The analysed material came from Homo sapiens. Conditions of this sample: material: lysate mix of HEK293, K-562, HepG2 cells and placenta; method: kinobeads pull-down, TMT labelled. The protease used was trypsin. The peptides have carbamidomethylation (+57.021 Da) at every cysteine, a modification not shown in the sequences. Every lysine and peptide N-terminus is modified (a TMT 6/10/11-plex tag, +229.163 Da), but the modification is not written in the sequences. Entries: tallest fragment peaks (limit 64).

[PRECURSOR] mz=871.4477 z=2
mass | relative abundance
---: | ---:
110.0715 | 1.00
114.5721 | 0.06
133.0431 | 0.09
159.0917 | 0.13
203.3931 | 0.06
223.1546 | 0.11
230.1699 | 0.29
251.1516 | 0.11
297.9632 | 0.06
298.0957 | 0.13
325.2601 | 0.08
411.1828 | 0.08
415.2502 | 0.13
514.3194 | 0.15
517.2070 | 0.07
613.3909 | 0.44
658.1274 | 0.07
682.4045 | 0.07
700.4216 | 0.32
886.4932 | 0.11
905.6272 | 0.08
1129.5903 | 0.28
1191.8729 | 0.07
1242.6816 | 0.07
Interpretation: ANVVSWNELCHIA
Est. probability: 99%
Mods: only the fixed ones; Formula: C74[13C]4H121N20[15N]O22S; Error: -0.7 ppm; From protein: Activin receptor type-2A (ACVR2A, P27037); Position in protein: 281-293; Measured neutral mass: 1740.881 Da; Residues whose order the peaks leave open: A1-N2, N7-E8, C10-A13
Fragment ions: 110.0715 (immonium H) | 613.3909 (b4) | 700.4216 (b5) | 230.1699 (tag ion) | 1129.5903 (b8) | 514.3194 (b3) | 298.0957 (int CH) | 415.2502 (b2) | 159.0917 (immonium W) | 886.4932 (b6) | 251.1516 (int HI) | 223.1546 (int HI-CO) | 133.0431 (immonium C(cam)) | 411.1828 (int LCH) | 1242.6816 (b9) | 682.4045 (b5-H2O) | 517.2070 (int SWNE)